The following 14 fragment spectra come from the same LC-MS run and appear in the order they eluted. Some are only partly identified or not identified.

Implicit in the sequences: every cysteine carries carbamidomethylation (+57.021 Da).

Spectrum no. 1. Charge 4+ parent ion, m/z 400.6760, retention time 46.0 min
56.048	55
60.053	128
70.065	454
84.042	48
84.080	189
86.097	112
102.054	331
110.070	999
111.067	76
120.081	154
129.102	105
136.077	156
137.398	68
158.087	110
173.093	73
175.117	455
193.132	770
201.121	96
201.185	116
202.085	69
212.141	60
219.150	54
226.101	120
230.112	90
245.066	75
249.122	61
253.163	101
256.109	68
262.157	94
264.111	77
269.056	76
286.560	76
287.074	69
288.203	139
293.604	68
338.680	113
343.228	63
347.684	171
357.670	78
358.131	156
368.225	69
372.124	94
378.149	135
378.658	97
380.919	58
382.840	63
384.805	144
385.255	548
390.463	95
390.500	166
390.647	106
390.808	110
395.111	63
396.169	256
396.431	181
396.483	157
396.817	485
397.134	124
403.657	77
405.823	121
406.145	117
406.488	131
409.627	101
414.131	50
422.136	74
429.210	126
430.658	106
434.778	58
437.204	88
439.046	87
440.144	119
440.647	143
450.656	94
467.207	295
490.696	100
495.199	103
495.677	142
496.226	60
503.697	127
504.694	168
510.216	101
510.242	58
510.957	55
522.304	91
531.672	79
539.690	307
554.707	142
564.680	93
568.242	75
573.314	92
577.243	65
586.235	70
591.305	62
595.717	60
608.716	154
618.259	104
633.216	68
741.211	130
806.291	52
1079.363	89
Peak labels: 175.117 y1 | 288.203 y2 | 385.255 y3 | 193.132 y3++ | 522.304 y4 | 347.684 y6++ | 429.210 y7++ | 577.243 y9++ | 467.207 y11+++ | 510.216 y12+++ | 368.225 y3-NH3 | 338.680 y6-H2O++ | 618.259 y10-NH3++ | 173.093 a2 | 396.169 p-H2O++++ | 414.131 internal-FVE[Cation:Ca] | 70.065 immonium P | 86.097 immonium L/I | 102.054 immonium E | 110.070 immonium H | 120.081 immonium F | 136.077 immonium Y
Assignment: AEFVEEYGDHPIR, carrying a calcium ion in place of two protons (+37.947 Da) at an undetermined site
Reliability: 0.90

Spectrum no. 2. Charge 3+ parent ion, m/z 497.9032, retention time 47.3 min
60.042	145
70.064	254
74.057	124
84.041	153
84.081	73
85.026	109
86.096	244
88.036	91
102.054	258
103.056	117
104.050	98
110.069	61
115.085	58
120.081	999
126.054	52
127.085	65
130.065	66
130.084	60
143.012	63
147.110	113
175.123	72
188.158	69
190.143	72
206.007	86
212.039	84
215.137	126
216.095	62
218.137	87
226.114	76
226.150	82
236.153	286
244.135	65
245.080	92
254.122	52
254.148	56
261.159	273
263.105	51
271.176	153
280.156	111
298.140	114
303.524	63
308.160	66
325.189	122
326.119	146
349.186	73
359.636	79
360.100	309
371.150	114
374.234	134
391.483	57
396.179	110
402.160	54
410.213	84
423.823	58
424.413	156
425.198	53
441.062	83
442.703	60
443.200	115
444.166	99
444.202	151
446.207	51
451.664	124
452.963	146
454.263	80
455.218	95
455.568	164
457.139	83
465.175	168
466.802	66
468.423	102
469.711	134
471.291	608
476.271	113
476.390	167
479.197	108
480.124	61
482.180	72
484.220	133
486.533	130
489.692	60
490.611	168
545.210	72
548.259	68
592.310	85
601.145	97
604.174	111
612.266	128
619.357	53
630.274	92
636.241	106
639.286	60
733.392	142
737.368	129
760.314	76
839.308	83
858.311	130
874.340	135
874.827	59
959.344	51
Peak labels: 147.110 y1 | 261.159 y2 | 374.234 y3 | 471.291 y4 | 236.153 y4++ | 733.392 y6 | 271.176 b2 | 630.274 b5 | 874.340 b7 | 130.084 y1-NH3 | 454.263 y4-NH3 | 254.148 b2-NH3 | 127.085 b2-H2O++ | 612.266 b5-H2O | 371.150 b6-H2O++ | 325.189 internal-PLN | 70.064 immonium P | 84.081 immonium K-NH3 | 86.096 immonium L/I | 102.054 immonium E | 120.081 immonium F
Assignment: K[Carbamyl]VDEDEDFPLNK
Reliability: 0.55
Alternative assignments: [Carbamyl]-KVDEDEDFPLNK (0.35)
Same sequence; the site is what is uncertain.

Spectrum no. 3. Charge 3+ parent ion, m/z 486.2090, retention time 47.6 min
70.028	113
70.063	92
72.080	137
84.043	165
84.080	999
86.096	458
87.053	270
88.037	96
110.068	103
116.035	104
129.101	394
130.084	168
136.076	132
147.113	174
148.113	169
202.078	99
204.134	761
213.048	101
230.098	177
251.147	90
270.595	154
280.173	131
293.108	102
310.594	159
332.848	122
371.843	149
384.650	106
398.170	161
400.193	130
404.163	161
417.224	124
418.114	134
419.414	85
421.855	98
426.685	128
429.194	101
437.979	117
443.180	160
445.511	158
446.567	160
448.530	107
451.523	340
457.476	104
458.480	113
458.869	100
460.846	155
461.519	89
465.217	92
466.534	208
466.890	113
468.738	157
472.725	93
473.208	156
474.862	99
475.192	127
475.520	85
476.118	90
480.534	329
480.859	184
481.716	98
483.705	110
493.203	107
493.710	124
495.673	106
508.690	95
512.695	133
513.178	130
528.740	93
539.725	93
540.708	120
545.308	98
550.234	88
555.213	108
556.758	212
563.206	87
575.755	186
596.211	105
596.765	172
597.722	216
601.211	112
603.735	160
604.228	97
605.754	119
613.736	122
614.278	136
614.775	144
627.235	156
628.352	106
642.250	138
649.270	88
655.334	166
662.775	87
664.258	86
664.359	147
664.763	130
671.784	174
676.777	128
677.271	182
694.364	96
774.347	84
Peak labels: 147.113 y1 | 204.134 y2 | 556.758 y11++ | 671.784 y13++ | 129.101 y1-H2O | 130.084 y1-NH3 | 605.754 y12-NH3++ | 662.775 y13-H2O++ | 213.048 b2-NH3 | 480.534 p-NH3+++ | 72.080 immonium V | 84.080 immonium K-NH3 | 86.096 immonium L/I
Assignment: NDDGLGACAIVEGK with a calcium ion in place of two protons (+37.947 Da) (unlocalised)
Reliability: 0.40

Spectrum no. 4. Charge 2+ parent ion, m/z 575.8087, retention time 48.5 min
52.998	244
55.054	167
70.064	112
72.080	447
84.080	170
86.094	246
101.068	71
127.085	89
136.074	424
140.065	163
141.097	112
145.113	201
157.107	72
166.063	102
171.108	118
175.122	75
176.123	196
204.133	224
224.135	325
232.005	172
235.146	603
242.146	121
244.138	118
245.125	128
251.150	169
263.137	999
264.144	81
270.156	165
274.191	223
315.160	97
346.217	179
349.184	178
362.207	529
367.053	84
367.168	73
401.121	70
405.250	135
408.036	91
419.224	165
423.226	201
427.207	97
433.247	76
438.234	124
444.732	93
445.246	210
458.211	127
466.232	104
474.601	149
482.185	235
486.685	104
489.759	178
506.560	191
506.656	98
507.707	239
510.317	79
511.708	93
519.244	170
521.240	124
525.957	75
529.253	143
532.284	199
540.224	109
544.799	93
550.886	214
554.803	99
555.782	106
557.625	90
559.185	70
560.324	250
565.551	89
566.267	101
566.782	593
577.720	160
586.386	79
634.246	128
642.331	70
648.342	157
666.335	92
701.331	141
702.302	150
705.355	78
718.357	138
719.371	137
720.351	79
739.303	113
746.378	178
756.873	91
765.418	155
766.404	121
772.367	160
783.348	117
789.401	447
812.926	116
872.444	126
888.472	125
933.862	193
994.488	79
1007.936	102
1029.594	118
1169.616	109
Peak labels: 175.122 y1 | 346.217 y2 | 718.357 y5 | 789.401 y6 | 888.472 y7 | 444.732 y7++ | 263.137 b2 | 362.207 b3 | 433.247 b4 | 157.107 y1-H2O | 315.160 y4-H2O++ | 701.331 y5-NH3 | 772.367 y6-NH3 | 245.125 b2-H2O | 235.146 a2 | 405.250 a4 | 72.080 immonium V | 136.074 immonium Y
Assignment: VYVAADWK[Carbamyl]R
Reliability: 0.90

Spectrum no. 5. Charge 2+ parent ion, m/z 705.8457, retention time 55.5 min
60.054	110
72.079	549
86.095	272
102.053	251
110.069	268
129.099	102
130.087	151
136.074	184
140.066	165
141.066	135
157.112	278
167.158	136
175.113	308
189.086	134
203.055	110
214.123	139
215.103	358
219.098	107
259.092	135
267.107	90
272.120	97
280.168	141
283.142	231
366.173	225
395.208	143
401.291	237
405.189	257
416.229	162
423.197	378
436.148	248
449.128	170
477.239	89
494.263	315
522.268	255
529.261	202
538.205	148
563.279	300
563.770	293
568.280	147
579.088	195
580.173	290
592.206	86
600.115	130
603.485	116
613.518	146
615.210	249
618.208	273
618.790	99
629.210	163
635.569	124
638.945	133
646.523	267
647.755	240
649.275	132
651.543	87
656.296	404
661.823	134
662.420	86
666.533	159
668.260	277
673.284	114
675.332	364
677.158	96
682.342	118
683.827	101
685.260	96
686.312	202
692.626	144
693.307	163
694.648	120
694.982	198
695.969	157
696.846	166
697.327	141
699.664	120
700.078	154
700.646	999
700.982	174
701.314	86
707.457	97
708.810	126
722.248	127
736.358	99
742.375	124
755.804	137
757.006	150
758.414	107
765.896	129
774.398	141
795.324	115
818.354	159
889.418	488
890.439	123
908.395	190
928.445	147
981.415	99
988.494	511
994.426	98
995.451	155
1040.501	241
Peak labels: 675.332 y5 | 774.398 y6 | 889.418 y7 | 988.494 y8 | 563.279 y9++ | 423.197 b4 | 522.268 b5 | 736.358 b7 | 618.790 b11++ | 529.261 y4-NH3 | 405.189 b4-H2O | 696.846 p-H2O++ | 697.327 p-NH3++ | 72.079 immonium V | 86.095 immonium L/I | 102.053 immonium E | 110.069 immonium H
Assignment: VGEHVDVEELER
Reliability: 0.99

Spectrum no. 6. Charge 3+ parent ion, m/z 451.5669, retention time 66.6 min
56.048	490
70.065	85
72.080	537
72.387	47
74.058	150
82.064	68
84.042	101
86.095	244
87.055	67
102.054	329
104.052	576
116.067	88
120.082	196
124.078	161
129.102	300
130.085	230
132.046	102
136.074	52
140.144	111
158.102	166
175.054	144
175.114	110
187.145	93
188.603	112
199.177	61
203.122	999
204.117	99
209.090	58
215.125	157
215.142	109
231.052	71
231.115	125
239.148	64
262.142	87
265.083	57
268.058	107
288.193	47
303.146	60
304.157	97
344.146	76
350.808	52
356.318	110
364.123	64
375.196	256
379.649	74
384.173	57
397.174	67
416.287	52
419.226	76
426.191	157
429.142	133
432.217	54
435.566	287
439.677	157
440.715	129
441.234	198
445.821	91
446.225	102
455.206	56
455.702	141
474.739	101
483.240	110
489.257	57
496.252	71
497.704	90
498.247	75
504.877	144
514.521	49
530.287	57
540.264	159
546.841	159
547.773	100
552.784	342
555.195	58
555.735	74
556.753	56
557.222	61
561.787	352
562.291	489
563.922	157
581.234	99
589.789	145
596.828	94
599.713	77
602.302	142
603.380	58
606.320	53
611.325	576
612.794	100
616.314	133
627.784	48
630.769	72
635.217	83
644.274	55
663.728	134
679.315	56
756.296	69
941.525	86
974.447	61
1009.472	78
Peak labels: none
Assignment: no confident match

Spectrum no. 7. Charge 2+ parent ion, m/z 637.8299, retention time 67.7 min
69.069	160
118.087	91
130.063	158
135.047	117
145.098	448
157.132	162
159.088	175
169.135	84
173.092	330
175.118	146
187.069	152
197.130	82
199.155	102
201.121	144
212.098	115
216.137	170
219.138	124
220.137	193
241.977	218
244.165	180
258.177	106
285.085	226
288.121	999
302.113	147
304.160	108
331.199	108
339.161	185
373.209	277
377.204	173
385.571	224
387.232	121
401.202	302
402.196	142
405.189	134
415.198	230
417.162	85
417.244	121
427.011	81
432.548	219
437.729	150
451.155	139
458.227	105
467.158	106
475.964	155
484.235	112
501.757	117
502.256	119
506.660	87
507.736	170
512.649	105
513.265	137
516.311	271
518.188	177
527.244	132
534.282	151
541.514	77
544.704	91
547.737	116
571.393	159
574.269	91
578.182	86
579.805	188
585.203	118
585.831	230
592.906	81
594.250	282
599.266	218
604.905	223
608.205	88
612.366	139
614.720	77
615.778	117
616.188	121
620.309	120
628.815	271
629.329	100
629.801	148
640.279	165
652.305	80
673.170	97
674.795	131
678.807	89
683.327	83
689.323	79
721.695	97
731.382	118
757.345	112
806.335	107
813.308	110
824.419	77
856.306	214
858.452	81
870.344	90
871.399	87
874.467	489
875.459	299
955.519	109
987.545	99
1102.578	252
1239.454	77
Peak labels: 175.118 y1 | 304.160 y2 | 417.244 y3 | 516.311 y4 | 874.467 y7 | 437.729 y7++ | 987.545 y8 | 1102.578 y9 | 173.092 b2 | 288.121 b3 | 401.202 b4 | 502.256 b5 | 484.235 b5-H2O | 145.098 a2 | 373.209 a4 | 628.815 p-H2O++ | 629.329 p-NH3++ | 458.227 internal-DITQ
Assignment: TADITQEVLER
Reliability: 0.90

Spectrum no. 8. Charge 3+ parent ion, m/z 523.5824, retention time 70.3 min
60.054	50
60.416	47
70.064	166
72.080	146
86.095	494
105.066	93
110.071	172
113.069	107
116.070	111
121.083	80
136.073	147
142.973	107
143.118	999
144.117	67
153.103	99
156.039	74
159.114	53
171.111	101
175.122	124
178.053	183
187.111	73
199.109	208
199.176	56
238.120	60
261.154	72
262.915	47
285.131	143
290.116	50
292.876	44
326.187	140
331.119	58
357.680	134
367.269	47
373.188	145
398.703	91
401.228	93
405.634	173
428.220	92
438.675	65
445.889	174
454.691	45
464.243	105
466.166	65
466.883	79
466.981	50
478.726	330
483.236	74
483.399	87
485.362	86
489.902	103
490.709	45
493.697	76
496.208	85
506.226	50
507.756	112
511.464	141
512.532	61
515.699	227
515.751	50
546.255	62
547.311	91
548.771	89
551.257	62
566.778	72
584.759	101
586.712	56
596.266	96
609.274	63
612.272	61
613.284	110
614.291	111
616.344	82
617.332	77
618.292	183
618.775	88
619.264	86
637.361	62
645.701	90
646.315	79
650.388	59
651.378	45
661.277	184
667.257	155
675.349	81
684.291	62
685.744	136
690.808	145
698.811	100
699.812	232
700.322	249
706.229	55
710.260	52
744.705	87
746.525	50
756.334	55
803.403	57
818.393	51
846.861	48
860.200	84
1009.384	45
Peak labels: none
Assignment: none found

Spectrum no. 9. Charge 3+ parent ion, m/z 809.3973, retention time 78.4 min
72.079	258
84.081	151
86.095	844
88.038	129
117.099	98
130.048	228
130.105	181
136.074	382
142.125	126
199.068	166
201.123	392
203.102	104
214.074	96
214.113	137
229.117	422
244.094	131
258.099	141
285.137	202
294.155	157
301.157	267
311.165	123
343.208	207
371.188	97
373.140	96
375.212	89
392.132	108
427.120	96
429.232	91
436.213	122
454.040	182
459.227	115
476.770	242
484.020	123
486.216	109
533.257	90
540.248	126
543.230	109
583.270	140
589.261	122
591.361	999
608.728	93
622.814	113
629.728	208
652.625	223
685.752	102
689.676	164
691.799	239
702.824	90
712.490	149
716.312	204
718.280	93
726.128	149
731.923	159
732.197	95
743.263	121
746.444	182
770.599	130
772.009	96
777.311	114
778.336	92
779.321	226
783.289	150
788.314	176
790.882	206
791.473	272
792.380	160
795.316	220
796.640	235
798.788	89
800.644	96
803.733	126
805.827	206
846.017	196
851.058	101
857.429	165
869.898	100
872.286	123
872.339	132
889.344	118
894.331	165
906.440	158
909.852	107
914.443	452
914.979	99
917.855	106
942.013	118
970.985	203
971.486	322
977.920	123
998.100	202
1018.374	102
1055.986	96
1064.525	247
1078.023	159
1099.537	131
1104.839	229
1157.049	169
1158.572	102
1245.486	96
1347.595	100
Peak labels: 591.361 y10++ | 914.443 y15++ | 970.985 y16++ | 1099.537 y19++ | 1157.049 y20++ | 229.117 b2 | 486.216 b5 | 1245.486 b11 | 201.123 a2 | 803.733 p-NH3+++ | 244.094 internal-DAG | 371.188 internal-AGEL | 86.095 immonium L/I | 88.038 immonium D | 971.486 y16++ 13C
Assignment: IDAGELDDWDDPRAPTIK[Carbamyl]SLR
Reliability: 0.30

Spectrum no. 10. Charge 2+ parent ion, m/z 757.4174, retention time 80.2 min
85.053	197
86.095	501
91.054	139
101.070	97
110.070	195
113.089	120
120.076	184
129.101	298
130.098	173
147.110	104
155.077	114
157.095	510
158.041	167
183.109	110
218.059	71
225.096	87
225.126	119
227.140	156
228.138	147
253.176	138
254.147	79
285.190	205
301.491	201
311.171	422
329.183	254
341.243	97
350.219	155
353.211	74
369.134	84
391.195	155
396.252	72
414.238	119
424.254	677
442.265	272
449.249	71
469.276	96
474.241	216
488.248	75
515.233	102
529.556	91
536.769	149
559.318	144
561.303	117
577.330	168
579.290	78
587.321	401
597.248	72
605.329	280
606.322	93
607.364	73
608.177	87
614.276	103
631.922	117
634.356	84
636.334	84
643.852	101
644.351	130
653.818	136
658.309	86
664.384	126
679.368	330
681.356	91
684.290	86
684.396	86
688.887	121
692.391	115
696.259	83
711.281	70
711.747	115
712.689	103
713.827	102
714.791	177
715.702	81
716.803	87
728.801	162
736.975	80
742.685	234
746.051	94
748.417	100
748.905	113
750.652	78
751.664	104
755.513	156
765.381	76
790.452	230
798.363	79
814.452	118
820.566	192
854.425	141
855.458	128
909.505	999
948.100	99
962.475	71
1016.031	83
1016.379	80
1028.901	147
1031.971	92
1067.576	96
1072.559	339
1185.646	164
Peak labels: 469.276 y4 | 909.505 y8 | 1072.559 y9 | 1185.646 y10 | 643.852 y11++ | 679.368 y12++ | 157.095 b2 | 228.138 b3 | 329.183 b4 | 442.265 b5 | 605.329 b6 | 311.171 b4-H2O | 424.254 b5-H2O | 587.321 b6-H2O | 688.887 b13-H2O++ | 129.101 a2 | 577.330 a6 | 748.417 p-H2O++ | 748.905 p-NH3++ | 350.219 internal-HIV | 86.095 immonium L/I | 110.070 immonium H | 644.351 y11++ 13C
Assignment: GVATLYPETIHIVT
Reliability: 0.85

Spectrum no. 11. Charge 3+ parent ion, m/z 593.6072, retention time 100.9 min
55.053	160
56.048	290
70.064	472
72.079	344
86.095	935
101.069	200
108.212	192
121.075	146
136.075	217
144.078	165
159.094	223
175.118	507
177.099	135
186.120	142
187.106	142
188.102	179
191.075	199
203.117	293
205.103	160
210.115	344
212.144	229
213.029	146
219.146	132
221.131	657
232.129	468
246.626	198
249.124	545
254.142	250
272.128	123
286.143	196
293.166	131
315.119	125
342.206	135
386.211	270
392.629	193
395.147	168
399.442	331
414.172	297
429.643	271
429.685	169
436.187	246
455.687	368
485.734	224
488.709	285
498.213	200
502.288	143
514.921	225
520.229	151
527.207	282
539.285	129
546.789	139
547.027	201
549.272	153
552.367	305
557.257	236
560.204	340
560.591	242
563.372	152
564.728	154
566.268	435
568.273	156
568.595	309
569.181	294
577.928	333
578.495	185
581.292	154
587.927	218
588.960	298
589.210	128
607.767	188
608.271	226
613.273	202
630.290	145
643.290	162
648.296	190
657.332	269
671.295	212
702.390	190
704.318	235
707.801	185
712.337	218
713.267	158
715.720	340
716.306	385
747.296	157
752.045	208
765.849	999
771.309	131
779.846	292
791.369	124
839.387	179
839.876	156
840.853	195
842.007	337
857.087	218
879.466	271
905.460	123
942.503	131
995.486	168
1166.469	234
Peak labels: 175.118 y1 | 712.337 y6 | 546.789 y10++ | 630.290 y11++ | 716.306 y13++ | 765.849 y14++ | 839.387 y15++ | 249.124 b2 | 707.801 y13-NH3++ | 221.131 a2 | 587.927 p-NH3+++ | 70.064 immonium P | 72.079 immonium V | 86.095 immonium L/I
Assignment: TFVGDEPIGLFAGFDR with a calcium ion in place of two protons (+37.947 Da) (unlocalised)
Reliability: 0.30

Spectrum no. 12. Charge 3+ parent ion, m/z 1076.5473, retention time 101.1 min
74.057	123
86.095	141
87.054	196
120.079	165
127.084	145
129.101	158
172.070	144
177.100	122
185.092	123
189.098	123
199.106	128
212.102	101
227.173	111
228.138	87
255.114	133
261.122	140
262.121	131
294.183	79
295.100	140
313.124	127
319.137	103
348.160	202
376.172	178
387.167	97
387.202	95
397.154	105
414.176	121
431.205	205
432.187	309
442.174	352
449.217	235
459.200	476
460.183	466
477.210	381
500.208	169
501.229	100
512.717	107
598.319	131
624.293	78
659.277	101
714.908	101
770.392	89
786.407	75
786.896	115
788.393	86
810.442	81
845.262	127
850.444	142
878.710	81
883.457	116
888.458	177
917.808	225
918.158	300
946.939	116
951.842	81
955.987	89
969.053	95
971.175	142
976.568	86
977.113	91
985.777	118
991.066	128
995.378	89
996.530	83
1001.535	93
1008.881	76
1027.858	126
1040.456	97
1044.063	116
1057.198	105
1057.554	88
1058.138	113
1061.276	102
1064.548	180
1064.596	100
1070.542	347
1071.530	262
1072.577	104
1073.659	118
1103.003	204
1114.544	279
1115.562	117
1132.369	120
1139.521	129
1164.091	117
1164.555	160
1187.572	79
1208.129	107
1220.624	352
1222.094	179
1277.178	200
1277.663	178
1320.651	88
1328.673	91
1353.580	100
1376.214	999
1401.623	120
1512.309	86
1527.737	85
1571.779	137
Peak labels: 888.458 y8 | 1001.535 y9 | 1072.577 y10 | 1571.779 y14 | 786.407 y14++ | 850.444 y15++ | 1114.544 y20++ | 1164.091 y21++ | 1220.624 y22++ | 1277.178 y23++ | 1376.214 y25++ | 319.137 b3 | 477.210 b5 | 788.393 b8 | 1115.562 b11 | 1320.651 b25++ | 459.200 b5-H2O | 460.183 b5-NH3 | 770.392 b8-H2O | 883.457 b9-H2O | 177.100 a2 | 449.217 a5 | 1070.542 p-H2O+++ | 86.095 immonium L/I | 87.054 immonium N | 120.079 immonium F
Assignment: GFNGTPTILVN[Deamidated]GEQVKPTWDAIQTAVENAR
Reliability: 0.80

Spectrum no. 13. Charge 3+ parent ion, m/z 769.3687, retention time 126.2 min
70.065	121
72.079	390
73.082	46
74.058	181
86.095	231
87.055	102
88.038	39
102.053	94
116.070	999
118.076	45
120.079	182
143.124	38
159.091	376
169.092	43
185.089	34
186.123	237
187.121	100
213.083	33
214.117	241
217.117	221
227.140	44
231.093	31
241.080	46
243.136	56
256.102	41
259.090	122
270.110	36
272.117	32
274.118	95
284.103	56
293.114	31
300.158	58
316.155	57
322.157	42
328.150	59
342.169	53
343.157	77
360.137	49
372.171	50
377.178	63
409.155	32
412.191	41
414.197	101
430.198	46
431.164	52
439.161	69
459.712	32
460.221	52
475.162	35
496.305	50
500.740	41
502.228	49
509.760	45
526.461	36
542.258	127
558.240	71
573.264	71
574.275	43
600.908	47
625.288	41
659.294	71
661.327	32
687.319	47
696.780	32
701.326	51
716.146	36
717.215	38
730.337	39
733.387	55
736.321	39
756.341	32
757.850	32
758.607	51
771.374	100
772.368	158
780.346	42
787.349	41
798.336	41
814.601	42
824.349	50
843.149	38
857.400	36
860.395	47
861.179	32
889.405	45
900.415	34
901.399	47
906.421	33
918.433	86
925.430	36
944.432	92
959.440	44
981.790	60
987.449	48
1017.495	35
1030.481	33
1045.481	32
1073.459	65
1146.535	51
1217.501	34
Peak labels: 116.070 y1 | 217.117 y2 | 214.117 b2 | 343.157 b3 | 414.197 b4 | 542.258 b5 | 918.433 b8 | 1017.495 b9 | 1146.535 b10 | 328.150 y3-H2O | 756.341 y7-H2O | 625.288 b6-H2O | 900.415 b8-H2O | 901.399 b8-NH3 | 87.055 a1 | 186.123 a2 | 241.080 internal-EE-H2O | 259.090 internal-EE | 274.118 internal-SW | 360.137 internal-EET | 372.171 internal-LEE | 377.178 internal-TQF | 502.228 internal-VESW | 70.065 immonium P | 72.079 immonium V | 86.095 immonium L/I | 88.038 immonium D | 102.053 immonium E | 120.079 immonium F | 159.091 immonium W | 73.082 immonium V 13C
Assignment: NVEAQTQFVESWLDALEETP
Reliability: 0.99

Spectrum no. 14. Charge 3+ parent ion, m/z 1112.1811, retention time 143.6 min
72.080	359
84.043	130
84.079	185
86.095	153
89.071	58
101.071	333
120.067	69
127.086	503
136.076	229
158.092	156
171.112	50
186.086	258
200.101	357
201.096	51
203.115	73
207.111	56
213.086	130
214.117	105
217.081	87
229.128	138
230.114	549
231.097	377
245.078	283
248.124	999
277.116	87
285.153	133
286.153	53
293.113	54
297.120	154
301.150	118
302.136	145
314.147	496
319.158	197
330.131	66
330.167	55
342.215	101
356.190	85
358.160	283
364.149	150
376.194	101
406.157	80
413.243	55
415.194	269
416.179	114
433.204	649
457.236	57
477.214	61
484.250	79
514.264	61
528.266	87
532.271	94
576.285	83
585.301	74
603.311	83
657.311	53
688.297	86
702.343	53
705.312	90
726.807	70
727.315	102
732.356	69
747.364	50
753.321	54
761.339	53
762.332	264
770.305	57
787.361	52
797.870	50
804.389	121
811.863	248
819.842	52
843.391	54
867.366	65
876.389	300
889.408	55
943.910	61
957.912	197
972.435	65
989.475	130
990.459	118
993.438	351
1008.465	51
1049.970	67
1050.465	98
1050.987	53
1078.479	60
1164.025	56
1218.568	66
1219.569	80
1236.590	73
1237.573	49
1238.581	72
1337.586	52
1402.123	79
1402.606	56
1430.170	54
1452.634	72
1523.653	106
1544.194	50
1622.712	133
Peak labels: 120.067 y1 | 248.124 y2 | 319.158 y3 | 433.204 y4 | 532.271 y5 | 603.311 y6 | 732.356 y7 | 1008.465 y9 | 1236.590 y11 | 245.078 b2 | 358.160 b3 | 457.236 b4 | 528.266 b5 | 657.311 b6 | 972.435 b9 | 1337.586 b12 | 1452.634 b13 | 726.807 b13++ | 1523.653 b14 | 762.332 b14++ | 1622.712 b15 | 811.863 b15++ | 876.389 b16++ | 957.912 b17++ | 993.438 b18++ | 1049.970 b19++ | 1078.479 b20++ | 1164.025 b21++ | 1237.573 b22++ | 1402.123 b25++ | 1544.194 b28++ | 230.114 y2-H2O | 231.097 y2-NH3 | 301.150 y3-H2O | 302.136 y3-NH3 | 415.194 y4-H2O | 416.179 y4-NH3 | 514.264 y5-H2O | 585.301 y6-H2O | 843.391 y8-H2O | 990.459 y9-H2O | 1218.568 y11-H2O | 1219.569 y11-NH3 | 702.343 y13-NH3++ | 753.321 b14-H2O++ | 867.366 b16-H2O++ | 217.081 a2 | 330.167 a3 | 158.092 internal-NA-CO | 171.112 internal-VA | 186.086 internal-NA | 200.101 internal-AQ | 214.117 internal-VN | 229.128 internal-GK[Carbamyl] | 277.116 internal-FE | 293.113 internal-EY | 314.147 internal-NAQ | 330.131 internal-EAE | 342.215 internal-IGK[Carbamyl] | 356.190 internal-AVNA | 364.149 internal-EYA | 413.243 internal-ELVA | 72.080 immonium V | 84.043 immonium E-H2O | 86.095 immonium L/I | 101.071 immonium Q | 136.076 immonium Y | 727.315 b13++ 13C | 1050.465 b19++ 13C
Assignment: DELVAEAEDHIDDAVEYAIGK[Carbamyl]FEEAVNAQT
Reliability: 0.90

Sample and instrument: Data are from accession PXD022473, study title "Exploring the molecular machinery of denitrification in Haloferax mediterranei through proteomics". The sample was obtained from Haloferax mediterranei ATCC 33500. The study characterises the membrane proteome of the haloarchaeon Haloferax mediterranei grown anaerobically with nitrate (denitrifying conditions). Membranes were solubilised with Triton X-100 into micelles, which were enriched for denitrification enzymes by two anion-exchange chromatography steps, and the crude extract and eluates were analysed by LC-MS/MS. Membrane pellet solubilised with Triton X-100, enriched by DEAE-Sepharose then Q-Sepharose; TCA precipitation, reduction, alkylation, trypsin in-solution digestion, C18 desalting; Agilent 1290 LC with AdvanceBio peptide mapping column, 6550 QTOF, positive ESI, Auto MS/MS top 20. The sample: strain: R-4 (ATCC 33500); material: membrane fraction (detergent micelles); genotype: wild type; treatment: anaerobic with 50 mM nitrate (denitrifying); time: 6 days anaerobic incubation; medium: 20% salt water with 0.5% yeast extract; extract: Triton X-100 solubilised membrane proteins; method: reversed-phase peptide LC, positive ESI QTOF, Auto MS/MS. Proteins were proteolysed with trypsin. These are CID spectra.